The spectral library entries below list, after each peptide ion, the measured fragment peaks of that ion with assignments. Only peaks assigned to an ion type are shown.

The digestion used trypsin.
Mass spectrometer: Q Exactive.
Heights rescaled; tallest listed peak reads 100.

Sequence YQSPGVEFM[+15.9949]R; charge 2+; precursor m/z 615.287
158.092	7	y1-NH3
175.119	33	y1
275.103	36	b2-NH3
292.129	75	b2
362.134	10	b3-NH3
379.162	23	b3
405.224	11	y3-CH4SO
426.207	13	y7^2+
469.225	10	y3
534.268	11	y4-CH4SO
598.266	18	y4
633.333	7	y5-CH4SO
690.359	17	y6-CH4SO
697.333	6	y5
754.357	20	y6
787.411	89	y7-CH4SO
851.409	51	y7
874.441	100	y8-CH4SO
938.441	47	y8
Estimated confidence: confident

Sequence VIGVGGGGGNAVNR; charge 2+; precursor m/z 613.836
157.097	5	GV internal
158.092	2	y1-NH3
171.113	4	IG internal
175.119	10	y1
185.165	52	a2
186.088	1	NA internal
213.160	28	b2
214.119	3	VN internal
229.094	2	GGN internal
270.181	45	b3
271.141	2	GVGG internal
272.135	3	y2-NH3
289.161	7	y2
327.203	2	IGVG internal
341.255	10	a4
369.249	2	b4
388.229	5	y3
429.715	2	y10^2+
459.267	4	y4
573.314	2	y5
630.333	5	y6
687.354	8	y7
744.375	13	y8
801.396	24	y9
841.395	5	y10-NH3
858.418	100	y10
957.484	9	y11
997.480	3	y12-NH3
1014.507	61	y12
Estimated confidence: confident

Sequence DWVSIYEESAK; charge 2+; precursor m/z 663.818
159.092	16	imm(W)
187.108	9	VS internal
200.139	12	y2-H2O
201.123	22	y2-NH3
274.119	100	a2
284.102	32	b2-H2O
293.113	11	YE internal
302.114	100	b2
305.183	18	y3
416.216	8	y4-H2O
422.156	7	YEE internal
434.226	17	y4
470.202	10	b4-H2O
563.270	15	y5
726.330	31	y6
839.413	14	y7
926.446	65	y8
1025.516	36	y9
Estimated confidence: confident

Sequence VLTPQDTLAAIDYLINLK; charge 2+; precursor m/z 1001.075
185.165	52	a2
213.160	77	b2
260.198	20	y2
314.207	25	b3
341.146	100	PQD internal
357.213	21	y3-NH3
374.240	65	y3
392.185	16	IDY internal
442.194	55	TPQD internal
487.324	39	y4
555.277	21	PQDTL internal
600.409	21	y5
626.315	25	PQDTLA internal
763.479	27	y6
835.959	17	y15-NH3^2+
844.473	33	y15^2+
844.968	39	y15^2+ isotope
878.504	37	y7
991.589	36	y8
1062.622	66	y9
1133.659	78	y10
1246.754	32	y11
1347.798	21	y12
1348.811	24	y12 isotope
1462.821	40	y13
1463.825	40	y13 isotope
1687.940	34	y15
1688.934	44	y15 isotope
Estimated confidence: confident